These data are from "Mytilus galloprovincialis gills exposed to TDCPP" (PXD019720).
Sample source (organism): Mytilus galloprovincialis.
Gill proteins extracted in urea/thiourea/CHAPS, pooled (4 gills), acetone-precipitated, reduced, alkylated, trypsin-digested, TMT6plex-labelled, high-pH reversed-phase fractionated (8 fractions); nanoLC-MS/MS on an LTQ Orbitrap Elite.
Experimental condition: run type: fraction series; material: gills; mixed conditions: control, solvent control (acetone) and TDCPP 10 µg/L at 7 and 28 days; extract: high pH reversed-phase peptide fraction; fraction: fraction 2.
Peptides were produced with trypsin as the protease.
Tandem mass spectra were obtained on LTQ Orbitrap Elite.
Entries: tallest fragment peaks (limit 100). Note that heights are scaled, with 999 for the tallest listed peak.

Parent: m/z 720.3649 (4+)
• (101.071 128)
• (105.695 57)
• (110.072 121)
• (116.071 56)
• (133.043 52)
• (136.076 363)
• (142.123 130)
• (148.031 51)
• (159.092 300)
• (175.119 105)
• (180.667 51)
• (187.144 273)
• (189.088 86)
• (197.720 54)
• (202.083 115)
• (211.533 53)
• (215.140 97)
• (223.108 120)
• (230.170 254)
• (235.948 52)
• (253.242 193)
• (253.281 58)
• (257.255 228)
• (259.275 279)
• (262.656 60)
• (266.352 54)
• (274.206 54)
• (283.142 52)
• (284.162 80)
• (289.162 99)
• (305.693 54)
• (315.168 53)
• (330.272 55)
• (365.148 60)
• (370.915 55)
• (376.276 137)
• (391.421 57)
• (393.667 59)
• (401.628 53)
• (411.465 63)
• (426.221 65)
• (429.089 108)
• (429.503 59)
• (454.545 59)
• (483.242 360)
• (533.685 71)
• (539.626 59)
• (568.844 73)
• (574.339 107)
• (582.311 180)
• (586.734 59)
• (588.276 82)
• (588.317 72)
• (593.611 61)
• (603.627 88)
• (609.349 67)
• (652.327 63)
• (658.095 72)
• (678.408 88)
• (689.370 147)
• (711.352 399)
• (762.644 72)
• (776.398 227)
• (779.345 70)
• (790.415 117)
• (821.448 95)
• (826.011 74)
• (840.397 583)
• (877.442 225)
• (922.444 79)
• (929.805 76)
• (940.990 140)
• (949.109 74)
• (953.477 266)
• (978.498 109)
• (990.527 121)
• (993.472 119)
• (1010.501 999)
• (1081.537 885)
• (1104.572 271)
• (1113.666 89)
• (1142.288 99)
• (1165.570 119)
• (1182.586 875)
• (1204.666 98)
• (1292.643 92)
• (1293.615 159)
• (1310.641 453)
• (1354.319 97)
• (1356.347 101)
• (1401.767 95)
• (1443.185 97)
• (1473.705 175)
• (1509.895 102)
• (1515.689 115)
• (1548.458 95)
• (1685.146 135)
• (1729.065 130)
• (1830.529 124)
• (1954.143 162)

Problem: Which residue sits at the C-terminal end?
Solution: Arginine, written R.

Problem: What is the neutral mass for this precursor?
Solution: M = (m/z − 1.00728) × 4 = 2877.430 Da.

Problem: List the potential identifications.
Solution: ITSTDK(tmt)DTLNSYQTAGLEEVGHNR
Certainty: 0.99

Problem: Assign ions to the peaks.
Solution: 101.07 (imm(Q)), 110.07 (imm(H)), 136.08 (imm(Y)), 175.12 (y1), 187.14 (a2), 189.09 (int TS), 202.08 (int NS), 215.14 (b2), 230.17 (whole tag), 283.14 (y5-NH3 2+), 284.16 (b3-H2O), 289.16 (y2), 315.17 (int LNS), 365.15 (int NSY), 426.22 (y3), 483.24 (y4), 574.34 (int TDK(tmt)), 582.31 (y5), 588.32 (int DK(tmt)D), 689.37 (int TDK(tmt)D), 711.35 (y6), 776.40 (b12-NH3 2+), 840.40 (y7), 953.48 (y8), 990.53 (b7), 993.47 (y9-NH3), 1010.50 (y9), 1081.54 (y10), 1165.57 (y11-NH3), 1182.59 (y11), 1204.67 (b9), 1292.64 (y12-H2O), 1293.62 (y12-NH3), 1310.64 (y12), 1473.71 (y13)

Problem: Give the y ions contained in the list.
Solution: y1, y2, y3, y4, y5, y6, y7, y8, y9, y10, y11, y12 and y13.

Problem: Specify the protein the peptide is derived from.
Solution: UDP-N-acetylglucosamine diphosphorylase (MGAL_10B049153, A0A8B6DNN5), residues 78 to 101; the same sequence is also encoded elsewhere (other genes: 1).

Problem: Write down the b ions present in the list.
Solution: b2, b7 and b9.